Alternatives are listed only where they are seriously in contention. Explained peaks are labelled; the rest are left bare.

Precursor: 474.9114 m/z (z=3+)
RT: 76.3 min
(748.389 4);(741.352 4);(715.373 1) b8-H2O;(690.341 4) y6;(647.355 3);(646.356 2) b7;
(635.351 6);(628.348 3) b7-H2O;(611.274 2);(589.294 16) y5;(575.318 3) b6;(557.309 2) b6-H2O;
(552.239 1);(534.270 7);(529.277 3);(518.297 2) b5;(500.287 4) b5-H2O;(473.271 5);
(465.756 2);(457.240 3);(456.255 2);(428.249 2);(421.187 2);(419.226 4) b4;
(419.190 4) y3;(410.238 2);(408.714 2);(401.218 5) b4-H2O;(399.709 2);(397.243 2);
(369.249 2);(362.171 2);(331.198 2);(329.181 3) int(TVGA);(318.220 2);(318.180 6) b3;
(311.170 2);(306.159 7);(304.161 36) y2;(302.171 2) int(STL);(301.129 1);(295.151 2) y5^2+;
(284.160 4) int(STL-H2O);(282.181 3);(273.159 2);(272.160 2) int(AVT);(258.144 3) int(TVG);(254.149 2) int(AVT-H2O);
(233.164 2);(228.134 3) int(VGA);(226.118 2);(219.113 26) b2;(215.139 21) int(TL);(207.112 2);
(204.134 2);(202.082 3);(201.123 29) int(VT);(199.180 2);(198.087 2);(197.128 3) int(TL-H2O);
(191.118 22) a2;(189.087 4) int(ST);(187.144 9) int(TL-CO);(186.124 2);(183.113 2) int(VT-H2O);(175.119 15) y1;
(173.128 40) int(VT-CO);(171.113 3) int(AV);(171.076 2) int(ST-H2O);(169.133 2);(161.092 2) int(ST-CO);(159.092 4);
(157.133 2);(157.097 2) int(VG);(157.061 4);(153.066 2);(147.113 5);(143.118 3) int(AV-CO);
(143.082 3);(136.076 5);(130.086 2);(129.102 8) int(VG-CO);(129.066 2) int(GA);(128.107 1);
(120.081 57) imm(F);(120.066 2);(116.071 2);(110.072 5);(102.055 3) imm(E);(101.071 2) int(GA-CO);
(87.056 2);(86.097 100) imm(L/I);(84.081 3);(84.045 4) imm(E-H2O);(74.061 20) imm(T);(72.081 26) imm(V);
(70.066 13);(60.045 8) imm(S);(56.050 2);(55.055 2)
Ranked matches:
* FAVTVGASTLGDER, probability 0.99
Molecular formula: C61H99N17O22
Calculated mass: 1421.7151 Da
Mass error: -1.9 ppm
Intensity explained: 77%
Cleavages seen: 11 of 13
Protein: Cerevisin (CNAG_04625, J9W0L4)
Position in protein: 350-363
Species: Cryptococcus neoformans
Residues whose order the peaks leave open: F1-A2, L10-G11

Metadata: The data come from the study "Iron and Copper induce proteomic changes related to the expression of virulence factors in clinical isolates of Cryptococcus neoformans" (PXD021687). Sample source (organism): Cryptococcus neoformans VNI. Sample conditions: strain: clinical isolate 2807 (VNI); material: cytoplasmic protein extract of yeast cells; medium: minimal medium. Peptides were produced with trypsin as the protease. Spectra from Q Exactive HF.